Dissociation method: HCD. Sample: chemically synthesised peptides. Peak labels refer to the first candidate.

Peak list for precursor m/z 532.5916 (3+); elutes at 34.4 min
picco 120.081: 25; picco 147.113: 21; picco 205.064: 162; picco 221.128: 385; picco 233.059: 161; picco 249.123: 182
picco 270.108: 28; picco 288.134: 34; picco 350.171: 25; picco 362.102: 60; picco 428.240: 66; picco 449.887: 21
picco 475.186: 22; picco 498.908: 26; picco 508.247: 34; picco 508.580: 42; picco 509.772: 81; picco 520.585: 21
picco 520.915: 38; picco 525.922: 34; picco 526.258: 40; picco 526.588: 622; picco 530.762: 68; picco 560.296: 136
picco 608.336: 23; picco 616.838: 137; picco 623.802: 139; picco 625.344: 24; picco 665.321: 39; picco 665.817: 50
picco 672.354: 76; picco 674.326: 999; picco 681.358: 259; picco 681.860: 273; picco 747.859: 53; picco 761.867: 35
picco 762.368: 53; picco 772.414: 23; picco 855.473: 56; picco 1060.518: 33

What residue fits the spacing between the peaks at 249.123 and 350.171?
The gap amounts to 101.048; the matching residue is threonine (T) at residue mass 101.048.

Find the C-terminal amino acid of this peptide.
Lysine, K.

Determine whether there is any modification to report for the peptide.
No reportable modification.

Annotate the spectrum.
y1 +K (147.11); y5 (625.34); y6 +F (772.41); y9 +NSS (1060.52); y9²⁺ (530.76); y10²⁺ +W (623.80); y11²⁺ +T (674.33); y11³⁺ (449.89); y12²⁺ +F (747.86); y12³⁺ (498.91); b2 +TF (249.12); b3 +T (350.17); y11-H2O²⁺ (665.32); y11-NH3²⁺ (665.82); a2 (221.13); precursor-H2O³⁺ (526.59); TW internal (288.13); F immonium (120.08)

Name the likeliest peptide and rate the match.
1. TFTWNSSFNQHVK (confidence 0.99)